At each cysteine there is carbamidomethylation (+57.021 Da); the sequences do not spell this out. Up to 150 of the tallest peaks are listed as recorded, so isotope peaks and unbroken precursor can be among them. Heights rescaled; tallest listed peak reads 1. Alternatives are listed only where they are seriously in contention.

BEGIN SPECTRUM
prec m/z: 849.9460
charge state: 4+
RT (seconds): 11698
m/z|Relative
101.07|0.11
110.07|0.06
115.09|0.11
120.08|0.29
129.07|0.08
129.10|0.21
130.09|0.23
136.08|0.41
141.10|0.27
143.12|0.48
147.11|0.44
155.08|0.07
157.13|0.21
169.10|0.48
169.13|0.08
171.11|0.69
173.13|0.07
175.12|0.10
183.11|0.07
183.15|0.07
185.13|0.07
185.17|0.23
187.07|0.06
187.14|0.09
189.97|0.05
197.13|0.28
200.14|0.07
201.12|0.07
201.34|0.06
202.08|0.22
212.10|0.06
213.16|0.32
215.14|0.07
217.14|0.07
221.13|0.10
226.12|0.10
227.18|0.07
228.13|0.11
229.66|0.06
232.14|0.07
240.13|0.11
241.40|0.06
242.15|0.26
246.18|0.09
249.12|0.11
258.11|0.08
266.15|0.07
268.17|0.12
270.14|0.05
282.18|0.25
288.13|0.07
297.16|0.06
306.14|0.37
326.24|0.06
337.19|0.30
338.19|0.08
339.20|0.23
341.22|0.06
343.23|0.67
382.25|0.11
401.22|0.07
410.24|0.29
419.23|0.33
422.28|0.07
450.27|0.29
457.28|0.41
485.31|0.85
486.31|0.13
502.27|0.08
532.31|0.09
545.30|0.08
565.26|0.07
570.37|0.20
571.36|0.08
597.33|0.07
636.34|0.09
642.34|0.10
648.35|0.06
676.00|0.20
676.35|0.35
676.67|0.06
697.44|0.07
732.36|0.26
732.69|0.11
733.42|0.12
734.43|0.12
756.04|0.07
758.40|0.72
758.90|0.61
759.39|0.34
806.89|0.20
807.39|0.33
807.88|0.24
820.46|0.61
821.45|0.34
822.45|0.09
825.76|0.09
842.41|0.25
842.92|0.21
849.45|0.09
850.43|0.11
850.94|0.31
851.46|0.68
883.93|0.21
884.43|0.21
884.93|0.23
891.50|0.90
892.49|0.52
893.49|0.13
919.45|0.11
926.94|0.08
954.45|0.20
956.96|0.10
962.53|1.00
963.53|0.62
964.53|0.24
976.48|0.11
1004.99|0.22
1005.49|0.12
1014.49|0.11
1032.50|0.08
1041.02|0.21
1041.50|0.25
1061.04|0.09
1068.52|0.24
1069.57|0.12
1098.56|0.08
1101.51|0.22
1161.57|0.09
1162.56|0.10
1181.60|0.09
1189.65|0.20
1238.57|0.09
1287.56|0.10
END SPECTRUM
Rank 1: GIAPAPALSVSPQNNHSPDPGLSNLAASYLNPVK, probability 0.90
Chemical formula: C150H238N42O48; Calculated monoisotopic mass: 3395.7474 Da; Precursor mass error: +2.2 ppm; Share of listed intensity explained: 37%; Bond coverage: 16 of 33; Source protein: Kinesin-like protein KIF13B (KIF13B, Q9NQT8); Location: 1422-1455; Species: Homo sapiens
Fragment matches:
147.11  y1
246.18  y2
343.23  y3
457.28  y4
570.37  y5
733.42  y6
820.46  y7
891.50  y8
962.53  y9
171.11  b2
242.15  b3
339.20  b4
410.24  b5
1189.65  b13
1061.04  b22^2+
1161.57  b24^2+
129.10  y1-H2O
130.09  y1-NH3
143.12  a2
382.25  a5
240.13  int APA
266.15  int PAP
268.17  int PGL
282.18  int IAP
337.19  int APAP
450.27  int PAPAL
101.07  immonium Q
110.07  immonium H
136.08  immonium Y
338.19  int APAP isotope
734.43  y6 isotope
963.53  y9 isotope
964.53  y9 2nd isotope

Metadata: Material from Homo sapiens was analysed. Digested with trypsin. Precursors were fragmented using HCD.